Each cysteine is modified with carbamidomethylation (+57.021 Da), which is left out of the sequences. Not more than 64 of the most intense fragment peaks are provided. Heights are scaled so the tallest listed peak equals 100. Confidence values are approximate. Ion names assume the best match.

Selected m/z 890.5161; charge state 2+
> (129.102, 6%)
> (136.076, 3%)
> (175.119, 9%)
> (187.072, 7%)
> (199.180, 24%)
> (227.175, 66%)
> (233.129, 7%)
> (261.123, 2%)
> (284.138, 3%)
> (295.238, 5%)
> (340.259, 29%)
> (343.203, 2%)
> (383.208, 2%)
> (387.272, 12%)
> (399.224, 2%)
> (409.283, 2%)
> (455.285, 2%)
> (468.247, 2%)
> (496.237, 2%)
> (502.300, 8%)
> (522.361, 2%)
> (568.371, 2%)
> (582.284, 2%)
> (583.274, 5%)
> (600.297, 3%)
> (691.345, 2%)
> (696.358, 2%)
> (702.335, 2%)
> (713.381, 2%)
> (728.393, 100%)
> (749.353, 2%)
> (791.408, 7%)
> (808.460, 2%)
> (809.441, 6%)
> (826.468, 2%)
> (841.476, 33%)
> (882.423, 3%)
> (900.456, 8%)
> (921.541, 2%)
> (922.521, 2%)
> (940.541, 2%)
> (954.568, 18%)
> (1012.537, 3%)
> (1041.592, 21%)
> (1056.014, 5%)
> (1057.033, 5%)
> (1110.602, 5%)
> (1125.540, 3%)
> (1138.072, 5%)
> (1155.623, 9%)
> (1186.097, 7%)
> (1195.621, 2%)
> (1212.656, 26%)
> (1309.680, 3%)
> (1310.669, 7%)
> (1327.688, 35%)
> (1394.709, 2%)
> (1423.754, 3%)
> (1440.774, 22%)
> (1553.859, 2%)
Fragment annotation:
- 175.119: y(1)
- 199.180: a(2)
- 227.175: b(2)
- 340.259: b(3)
- 387.272: y(3)
- 399.224: internal ILDG
- 455.285: internal LILD
- 502.300: y(4)
- 568.371: b(5)
- 728.393: y(6)
- 808.460: b(8)-H2O
- 809.441: b(8)-NH3
- 826.468: b(8)
- 841.476: y(7)
- 921.541: b(9)-H2O
- 922.521: b(9)-NH3
- 954.568: y(8)
- 1041.592: y(9)
- 1155.623: y(10)
- 1195.621: y(11)-NH3
- 1212.656: y(11)
- 1309.680: y(12)-H2O
- 1310.669: y(12)-NH3
- 1327.688: y(12)
- 1423.754: y(13)-NH3
- 1440.774: y(13)
- 1553.859: y(14)
Best match: LLILDGNSLLPEDLVR (confidence 99%)
Modifications: none; Chemical formula: C80H138N20O25; Calculated monoisotopic mass: 1779.0142 Da; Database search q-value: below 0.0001; Source protein: Histidine ammonia-lyase (haly-1, Q20502); Position in protein: 129-144; Precursor neutral mass: 1779.018 Da

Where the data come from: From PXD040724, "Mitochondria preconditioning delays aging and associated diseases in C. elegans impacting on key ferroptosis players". The specimen is from Caenorhabditis elegans. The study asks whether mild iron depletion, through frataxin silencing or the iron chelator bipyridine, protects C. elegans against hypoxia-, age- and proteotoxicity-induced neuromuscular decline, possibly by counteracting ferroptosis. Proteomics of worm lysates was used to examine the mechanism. Conditions of this sample: material: whole worms; extract: tryptic digest of worm lysate. Enzyme used for proteolysis: trypsin. What were the spectra measured on? Q Exactive.